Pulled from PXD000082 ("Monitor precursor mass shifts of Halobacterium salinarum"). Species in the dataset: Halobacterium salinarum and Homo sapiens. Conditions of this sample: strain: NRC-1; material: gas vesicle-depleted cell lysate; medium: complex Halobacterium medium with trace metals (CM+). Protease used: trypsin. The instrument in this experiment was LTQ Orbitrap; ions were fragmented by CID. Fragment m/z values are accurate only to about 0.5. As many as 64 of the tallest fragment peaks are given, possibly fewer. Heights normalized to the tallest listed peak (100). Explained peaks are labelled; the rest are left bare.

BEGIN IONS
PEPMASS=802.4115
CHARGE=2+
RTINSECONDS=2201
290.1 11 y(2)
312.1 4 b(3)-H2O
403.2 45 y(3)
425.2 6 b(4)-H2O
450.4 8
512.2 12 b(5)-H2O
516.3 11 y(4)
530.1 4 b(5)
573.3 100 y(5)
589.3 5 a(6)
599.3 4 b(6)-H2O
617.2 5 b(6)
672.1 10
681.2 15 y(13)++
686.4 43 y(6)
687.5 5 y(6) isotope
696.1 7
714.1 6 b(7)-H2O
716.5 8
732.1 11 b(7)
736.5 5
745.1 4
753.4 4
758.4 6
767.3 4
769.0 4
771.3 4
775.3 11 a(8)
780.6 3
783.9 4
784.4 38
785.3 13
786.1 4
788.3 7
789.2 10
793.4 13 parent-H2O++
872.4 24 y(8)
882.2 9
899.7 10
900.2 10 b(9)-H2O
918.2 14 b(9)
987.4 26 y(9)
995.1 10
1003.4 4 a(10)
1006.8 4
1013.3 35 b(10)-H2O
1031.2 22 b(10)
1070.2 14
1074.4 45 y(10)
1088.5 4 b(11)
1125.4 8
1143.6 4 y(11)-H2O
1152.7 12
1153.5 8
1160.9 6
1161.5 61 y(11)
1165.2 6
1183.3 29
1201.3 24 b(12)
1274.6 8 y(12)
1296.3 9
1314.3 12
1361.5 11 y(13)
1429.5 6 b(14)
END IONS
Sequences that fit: {"ELSLSSDADIGILDR": "high, 99%"}
Mods: none
Error: -1.0 ppm
Explained intensity: 68%
Bond coverage: 12 of 14
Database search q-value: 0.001
Protein's organism: Halobacterium salinarum
Measured neutral mass: 1602.808 Da
Termini: one end was not made by the enzyme